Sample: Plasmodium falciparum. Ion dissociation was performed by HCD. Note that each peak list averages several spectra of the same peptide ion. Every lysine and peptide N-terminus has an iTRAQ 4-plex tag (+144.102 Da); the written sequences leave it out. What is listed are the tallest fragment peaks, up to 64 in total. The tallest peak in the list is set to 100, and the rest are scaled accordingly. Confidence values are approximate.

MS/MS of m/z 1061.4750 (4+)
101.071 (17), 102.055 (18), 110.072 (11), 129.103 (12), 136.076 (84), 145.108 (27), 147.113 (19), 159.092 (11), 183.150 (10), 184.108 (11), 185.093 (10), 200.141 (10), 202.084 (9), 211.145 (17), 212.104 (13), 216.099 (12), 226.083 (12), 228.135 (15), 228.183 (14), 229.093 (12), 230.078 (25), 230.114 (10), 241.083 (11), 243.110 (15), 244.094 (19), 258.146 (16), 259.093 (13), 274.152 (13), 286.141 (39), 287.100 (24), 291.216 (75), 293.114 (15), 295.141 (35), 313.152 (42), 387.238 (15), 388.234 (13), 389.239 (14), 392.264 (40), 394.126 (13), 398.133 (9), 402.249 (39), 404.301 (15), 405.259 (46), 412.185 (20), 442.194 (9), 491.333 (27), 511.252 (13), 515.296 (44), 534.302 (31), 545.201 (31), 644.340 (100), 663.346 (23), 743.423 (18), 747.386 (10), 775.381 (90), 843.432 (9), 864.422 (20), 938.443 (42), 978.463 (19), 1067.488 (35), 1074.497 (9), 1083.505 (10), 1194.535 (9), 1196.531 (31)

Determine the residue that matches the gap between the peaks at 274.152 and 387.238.
Observed difference: 113.086. Matching residue: leucine or isoleucine (L/I). Residue mass: 113.084.

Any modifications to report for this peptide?
Negative.

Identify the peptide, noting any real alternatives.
{"ELQEMYEEYDDFNNIEKPTQDETDNSNEENK": "firm, 99%"}

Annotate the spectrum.
y1 291.216
y2 405.259
y3 534.302
y4 663.346
y6 864.422
y7 978.463
y9 1194.535
y16^2 1083.505
b1 274.152
b2 387.238
b3 515.296
b4 644.340
b5 775.381
b6 938.443
b7 1067.488
b8 1196.531
y2-NH3 388.234
y16-H2O^2 1074.497
a5 747.386
internal NI-CO 200.141
internal NS 202.084
internal TQ-H2O 212.104
internal QD-CO 216.099
internal NI 228.135
internal NN 229.093
internal DN 230.078
internal TQ 230.114
internal EE-H2O 241.083
internal QD 244.094
internal EE 259.093
internal YE 293.114
internal YDD 394.126
internal EK 402.249
internal PTQD 442.194
imm(Q) 101.071
imm(E) 102.055
imm(Y) 136.076
cleaved tag 145.108